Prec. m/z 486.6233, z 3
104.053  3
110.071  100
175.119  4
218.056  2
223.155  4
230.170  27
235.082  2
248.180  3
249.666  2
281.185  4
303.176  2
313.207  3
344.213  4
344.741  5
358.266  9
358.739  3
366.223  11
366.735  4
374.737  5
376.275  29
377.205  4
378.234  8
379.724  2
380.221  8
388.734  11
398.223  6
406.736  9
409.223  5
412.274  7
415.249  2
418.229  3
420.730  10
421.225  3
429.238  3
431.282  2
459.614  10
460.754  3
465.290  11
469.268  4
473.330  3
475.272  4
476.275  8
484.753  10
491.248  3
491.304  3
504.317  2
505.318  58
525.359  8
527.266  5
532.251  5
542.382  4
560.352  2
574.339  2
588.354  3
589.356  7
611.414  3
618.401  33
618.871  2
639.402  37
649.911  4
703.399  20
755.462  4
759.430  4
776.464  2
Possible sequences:
1. (+229.16)-M(+15.99)VINHLEK(+229.16) (99%)
Modifications: a TMT 6/10/11-plex tag on the N-terminus, oxidation on M1 and a TMT 6/10/11-plex tag on K8 | Elemental formula: C59[13C]8H114N14[15N]2O17S | Theoretical neutral mass: 1456.8478 Da | Explained intensity: 67% | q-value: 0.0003 | From protein: T-complex protein 1 subunit theta (CCT8, Q6EE31) | Location: 55-62 | Species: Gallus gallus | Measured neutral mass: 1456.848 Da | Order not fixed by the main ion series: none
Assignments:
104.053  3 "Imm-M"
110.071  100 "Imm-H"
175.119  4 "n/a"
218.056  2 "n/a"
223.155  4 "n/a"
230.170  27 "tag ion"
235.082  2 "n/a"
248.180  3 "n/a"
249.666  2 "n/a"
281.185  4 "n/a"
303.176  2 "n/a"
313.207  3 "n/a"
344.213  4 "n/a"
344.741  5 "n/a"
358.266  9 "y(1)-H2O"
358.739  3 "n/a"
366.223  11 "n/a"
366.735  4 "n/a"
374.737  5 "n/a"
376.275  29 "y(1)"
377.205  4 "b(1)"
378.234  8 "y(4)++"
379.724  2 "n/a"
380.221  8 "n/a"
388.734  11 "n/a"
398.223  6 "n/a"
406.736  9 "n/a"
409.223  5 "n/a"
412.274  7 "b(2)-CH4SO"
415.249  2 "n/a"
418.229  3 "n/a"
420.730  10 "b(5)++"
421.225  3 "n/a"
429.238  3 "n/a"
431.282  2 "n/a"
459.614  10 "n/a"
460.754  3 "n/a"
465.290  11 "precursor-CH4SO+++"
469.268  4 "n/a"
473.330  3 "n/a"
475.272  4 "n/a"
476.275  8 "b(2)"
484.753  10 "n/a"
491.248  3 "n/a"
491.304  3 "n/a"
504.317  2 "n/a"
505.318  58 "y(2)"
525.359  8 "b(3)-CH4SO"
527.266  5 "n/a"
532.251  5 "n/a"
542.382  4 "n/a"
560.352  2 "n/a"
574.339  2 "n/a"
588.354  3 "n/a"
589.356  7 "b(3)"
611.414  3 "n/a"
618.401  33 "y(3)"
618.871  2 "n/a"
639.402  37 "b(4)-CH4SO"
649.911  4 "n/a"
703.399  20 "b(4)"
755.462  4 "y(4)"
759.430  4 "n/a"
776.464  2 "b(5)-CH4SO"

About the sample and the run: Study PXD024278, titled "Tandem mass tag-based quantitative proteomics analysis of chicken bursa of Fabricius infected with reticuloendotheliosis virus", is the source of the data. The sample is from Gallus gallus. Digested with trypsin. Data were collected with HCD fragmentation on Q Exactive Plus.